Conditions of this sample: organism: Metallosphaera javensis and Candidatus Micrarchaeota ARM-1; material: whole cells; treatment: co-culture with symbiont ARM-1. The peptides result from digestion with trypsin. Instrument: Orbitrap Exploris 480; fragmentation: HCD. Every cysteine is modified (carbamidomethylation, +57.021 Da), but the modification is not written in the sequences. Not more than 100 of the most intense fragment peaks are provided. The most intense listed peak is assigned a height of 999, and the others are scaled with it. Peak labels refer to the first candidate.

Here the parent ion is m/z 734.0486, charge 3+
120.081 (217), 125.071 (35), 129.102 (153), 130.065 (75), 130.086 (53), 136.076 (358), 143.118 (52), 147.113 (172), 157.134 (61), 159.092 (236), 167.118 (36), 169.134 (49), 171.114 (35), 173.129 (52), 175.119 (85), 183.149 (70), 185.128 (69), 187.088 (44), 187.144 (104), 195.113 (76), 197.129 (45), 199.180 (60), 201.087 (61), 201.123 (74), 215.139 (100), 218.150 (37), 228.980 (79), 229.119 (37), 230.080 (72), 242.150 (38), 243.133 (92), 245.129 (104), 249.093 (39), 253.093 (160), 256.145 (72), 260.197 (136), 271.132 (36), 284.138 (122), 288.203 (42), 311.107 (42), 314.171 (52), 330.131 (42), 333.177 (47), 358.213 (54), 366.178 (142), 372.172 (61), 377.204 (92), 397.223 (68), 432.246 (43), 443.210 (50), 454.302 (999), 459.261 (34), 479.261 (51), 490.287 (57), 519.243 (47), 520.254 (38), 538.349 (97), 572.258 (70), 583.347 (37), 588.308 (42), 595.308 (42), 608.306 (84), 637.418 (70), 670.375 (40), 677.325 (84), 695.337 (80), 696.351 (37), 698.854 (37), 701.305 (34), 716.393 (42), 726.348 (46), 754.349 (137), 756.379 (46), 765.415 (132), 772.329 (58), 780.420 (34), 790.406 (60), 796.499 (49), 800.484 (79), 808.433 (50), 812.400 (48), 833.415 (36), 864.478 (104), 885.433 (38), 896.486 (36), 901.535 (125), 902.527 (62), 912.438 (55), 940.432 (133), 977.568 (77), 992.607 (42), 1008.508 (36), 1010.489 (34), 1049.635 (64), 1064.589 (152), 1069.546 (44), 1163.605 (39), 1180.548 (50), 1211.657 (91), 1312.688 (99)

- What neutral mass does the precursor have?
  Using (m/z − 1.00728) × 3, the mass is 2199.124 Da.

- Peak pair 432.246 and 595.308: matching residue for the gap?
  Gap 163.062: tyrosine (Y), residue mass 163.063.

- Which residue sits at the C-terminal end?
  Residue: lysine (K).

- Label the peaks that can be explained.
  136.076 Y immonium | 159.092 W immonium | 147.113 y1 | 129.102 y1-H2O | 754.349 b7 | 940.432 b8 | 765.415 y7 | 864.478 y8 | 977.568 y9 | 201.123 y2-NH3 | 397.223 internal PIW | 372.172 b3 | 912.438 a8 | 130.086 y1-NH3 | 333.177 y3 | 519.243 b9++ | 432.246 y4 | 595.308 y5 | 218.150 y2

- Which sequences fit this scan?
  AYHN(deam)GPIWPWLVGIYVDAK [fairly high, 95%]

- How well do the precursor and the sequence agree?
  Computed m/z 734.0457, giving +3.9 ppm error.

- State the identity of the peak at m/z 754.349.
  m/z 754.349: b7, the first 7 residues (AYHNGPI), charge 1+.

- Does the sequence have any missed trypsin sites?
  It has none.

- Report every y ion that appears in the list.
  y1, y2, y3, y4, y5, y7, y8 and y9.